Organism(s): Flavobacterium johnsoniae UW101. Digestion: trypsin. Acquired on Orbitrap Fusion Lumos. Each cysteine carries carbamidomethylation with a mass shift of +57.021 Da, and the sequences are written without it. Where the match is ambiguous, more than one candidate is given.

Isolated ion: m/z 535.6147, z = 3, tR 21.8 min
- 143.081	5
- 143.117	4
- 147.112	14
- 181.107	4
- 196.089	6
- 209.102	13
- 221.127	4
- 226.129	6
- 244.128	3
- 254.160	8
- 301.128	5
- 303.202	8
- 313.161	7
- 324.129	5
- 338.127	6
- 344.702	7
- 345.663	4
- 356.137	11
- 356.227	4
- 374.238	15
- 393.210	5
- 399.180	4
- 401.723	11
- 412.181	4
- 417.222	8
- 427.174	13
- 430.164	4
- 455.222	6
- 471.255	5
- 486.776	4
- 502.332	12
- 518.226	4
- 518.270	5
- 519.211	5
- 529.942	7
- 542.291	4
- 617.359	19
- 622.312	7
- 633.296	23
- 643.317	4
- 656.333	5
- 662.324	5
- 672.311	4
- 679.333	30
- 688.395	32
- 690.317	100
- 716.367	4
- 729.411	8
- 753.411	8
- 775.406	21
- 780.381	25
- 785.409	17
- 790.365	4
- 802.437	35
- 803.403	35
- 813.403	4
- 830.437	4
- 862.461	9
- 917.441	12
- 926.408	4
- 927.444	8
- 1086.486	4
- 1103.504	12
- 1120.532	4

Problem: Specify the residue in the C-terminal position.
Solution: The residue is lysine (K).

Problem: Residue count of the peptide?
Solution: A total of 15 residues.

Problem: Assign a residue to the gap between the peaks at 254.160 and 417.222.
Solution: The spacing comes out at 163.062. That corresponds to tyrosine (Y), residue mass 163.063.

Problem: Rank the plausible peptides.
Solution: RPYTDGLNADKAGVK - 99%

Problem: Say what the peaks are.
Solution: 147.112 -> y1 | 244.128 -> internal DK | 254.160 -> b2 | 303.202 -> y3 | 344.702 -> y7++ | 345.663 -> b6++ | 356.227 -> y4-H2O | 374.238 -> y4 | 393.210 -> y8-NH3++ | 401.723 -> y8++ | 417.222 -> b3 | 486.776 -> y10++ | 502.332 -> y5 | 518.270 -> b4 | 529.942 -> precursor-NH3+++ | 617.359 -> y6 | 633.296 -> b5 | 662.324 -> a6 | 672.311 -> b6-H2O | 688.395 -> y7 | 690.317 -> b6 | 775.406 -> a7 | 802.437 -> y8 | 803.403 -> b7 | 917.441 -> b8 | 1086.486 -> b10-NH3 | 1103.504 -> b10
Further peaks fit a co-eluting peptide: AAFTGSTTTGR [z=2] - 143.081 -> b2 | 622.312 -> y6 | 679.333 -> y7 | 780.381 -> y8 | 927.444 -> y9